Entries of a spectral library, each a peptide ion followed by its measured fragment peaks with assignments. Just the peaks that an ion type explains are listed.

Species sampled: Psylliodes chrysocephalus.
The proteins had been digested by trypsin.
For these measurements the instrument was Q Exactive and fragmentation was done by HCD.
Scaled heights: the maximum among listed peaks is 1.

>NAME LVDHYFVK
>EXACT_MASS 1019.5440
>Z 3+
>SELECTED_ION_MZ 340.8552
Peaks
72.081:0.333 = immonium V;84.081:0.611 = immonium K-NH3;86.097:1.000 = immonium L/I;101.108:0.016 = immonium K;110.071:0.053 = immonium H;120.081:0.912 = immonium F;129.102:0.726 = y1-H2O;130.086:0.682 = y1-NH3;136.076:0.075 = immonium Y;147.113:0.653 = y1;
185.165:0.365 = a2;197.129:0.015 = y3^2+;213.159:0.049 = b2;246.180:0.033 = y2;347.189:0.095 = y5^2+;352.161:0.043 = int. VDH;393.254:0.016 = y3;395.698:0.019 = y6-H2O^2+;404.705:0.074 = y6^2+;416.158:0.049 = int. DHY;
454.233:0.083 = y7^2+;515.224:0.015 = int. VDHY;556.314:0.051 = y4;563.225:0.031 = int. DHYF;693.369:0.032 = y5;808.413:0.018 = y6
//
Estimated confidence: high